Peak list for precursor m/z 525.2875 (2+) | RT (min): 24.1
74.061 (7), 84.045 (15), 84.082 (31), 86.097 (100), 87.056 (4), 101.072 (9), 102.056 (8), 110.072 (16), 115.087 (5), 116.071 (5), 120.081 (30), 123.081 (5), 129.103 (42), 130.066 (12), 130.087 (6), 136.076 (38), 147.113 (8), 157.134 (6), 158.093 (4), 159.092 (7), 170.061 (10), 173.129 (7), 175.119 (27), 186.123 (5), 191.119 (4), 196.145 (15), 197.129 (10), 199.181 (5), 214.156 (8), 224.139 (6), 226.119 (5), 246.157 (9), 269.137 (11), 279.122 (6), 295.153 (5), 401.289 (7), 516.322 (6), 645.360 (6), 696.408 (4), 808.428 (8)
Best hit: QLYEDLIR
Confidence: 0.99
Modified residues: none | Monoisotopic mass: 1048.5553 Da | Matched intensity: 46% | Backbone bonds with an ion: 5 of 7 | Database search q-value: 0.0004 | Species: Nitrospira moscoviensis
Ions assigned: {"84.045": "imm E-H2O", "86.097": "imm L/I", "101.072": "a(1)", "102.056": "imm E", "136.076": "imm Y", "158.093": "y(1)-NH3", "175.119": "y(1)", "214.156": "a(2)", "224.139": "b(2)-H2O", "401.289": "y(3)", "516.322": "y(4)", "645.360": "y(5)", "808.428": "y(6)"}

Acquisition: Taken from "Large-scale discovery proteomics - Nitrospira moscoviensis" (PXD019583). This one is from Nitrospira moscoviensis. Sample conditions: strain: M-1; genome: NZ_CP011801.1; material: cells; medium: NOB mineral salts medium with nitrite; setting: membrane bioreactor, steady state; extract: membrane protein fraction (DDM solubilised). Digestion enzyme: trypsin. Tandem mass spectra were obtained on Q Exactive.